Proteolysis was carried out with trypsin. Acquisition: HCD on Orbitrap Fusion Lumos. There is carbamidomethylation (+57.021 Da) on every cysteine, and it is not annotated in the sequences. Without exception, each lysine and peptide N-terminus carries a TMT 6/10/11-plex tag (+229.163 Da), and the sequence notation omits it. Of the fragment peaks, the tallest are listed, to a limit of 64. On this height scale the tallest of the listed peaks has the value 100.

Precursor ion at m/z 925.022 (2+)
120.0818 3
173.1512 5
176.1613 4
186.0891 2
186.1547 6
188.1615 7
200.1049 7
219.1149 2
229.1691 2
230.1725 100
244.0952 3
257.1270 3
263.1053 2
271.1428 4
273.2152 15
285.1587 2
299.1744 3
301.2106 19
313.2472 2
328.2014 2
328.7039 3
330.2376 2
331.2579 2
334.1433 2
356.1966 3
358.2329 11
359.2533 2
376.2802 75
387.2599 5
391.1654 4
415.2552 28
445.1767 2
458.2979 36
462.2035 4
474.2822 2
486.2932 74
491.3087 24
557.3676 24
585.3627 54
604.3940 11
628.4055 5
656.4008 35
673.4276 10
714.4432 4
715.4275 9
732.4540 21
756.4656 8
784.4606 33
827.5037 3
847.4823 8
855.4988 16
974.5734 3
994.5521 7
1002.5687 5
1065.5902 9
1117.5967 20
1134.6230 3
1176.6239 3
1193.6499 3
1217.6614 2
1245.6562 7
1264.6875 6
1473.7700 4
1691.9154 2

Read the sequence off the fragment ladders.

At charge 2+, a precursor m/z of 925.022 gives a neutral mass of 1848.029 Da.

y ladder as read from the C-terminus, with water plus a proton (19.018) as the base:
y1 376.2802: +357.2624 = K(+229.16)
y2 491.3087: +115.0285 = D
y3 604.3940: +113.0853 = L/I
y4 732.4540: +128.0600 = Q
y5 847.4823: +115.0283 = D
y6 994.5521: +147.0698 = F
y7 1065.5902: +71.0381 = A
y8 1193.6499: +128.0597 = Q
y9 1264.6875: +71.0376 = A
From the final y ion to the full peptide (MH+): 584.35 = an unassigned stretch

Reading from the N-terminal end, the b series starts at a proton (1.007):
b1 301.2106: +300.2033 = A with the terminal +229.16
b2 358.2329: +57.0223 = G
b3 415.2552: +57.0223 = G
b4 486.2932: +71.0380 = A
b5 585.3627: +99.0695 = V
b6 656.4008: +71.0381 = A
b7 784.4606: +128.0598 = Q
b8 855.4988: +71.0382 = A
b9 1002.5687: +147.0699 = F
b10 1117.5967: +115.0280 = D
b11 1245.6562: +128.0595 = Q
b13 1473.7700: +228.1138 = tentatively D + L/I, or E + V, order unknown
Last b -> MH+ - H2O (whole peptide): 357.26 = K(+229.16)

AGGAVAQAFDQIDK matches; calculated mass 1848.015 Da. The ladders do not distinguish L from I.

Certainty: very strong, 99%
Explained peaks: 230.1725 is intact tag, 376.2802 is y1, 486.2932 is b4, 585.3627 is b5, 458.2979 is a4, 656.4008 is b6, 784.4606 is b7, 415.2552 is b3, 491.3087 is y2, 557.3676 is a5, 732.4540 is y4, 1117.5967 is b10, 301.2106 is b1, 855.4988 is b8, 273.2152 is a1, 604.3940 is y3, 358.2329 is b2, 715.4275 is y4-NH3, 1065.5902 is y7, 756.4656 is a7, 847.4823 is y5, 994.5521 is y6, 1245.6562 is b11, 200.1049 is internal-AQ, 1264.6875 is y9, 387.2599 is a3, 1002.5687 is b9, 628.4055 is a6, 271.1428 is internal-AQA, 462.2035 is internal-QAFD, 391.1654 is internal-FDQ, 714.4432 is y4-H2O, 1473.7700 is b13, 244.0952 is internal-DQ, 827.5037 is a8, 1193.6499 is y8, 1176.6239 is y8-NH3, 120.0818 is immonium F, 974.5734 is a9, 299.1744 is internal-VAQ, 330.2376 is a2, 263.1053 is internal-FD, 186.0891 is internal-GGA, 1217.6614 is a11, 334.1433 is internal-AFD, 359.2533 is y1-NH3, 219.1149 is internal-AF, 285.1587 is internal-GGAV, 474.2822 is y2-NH3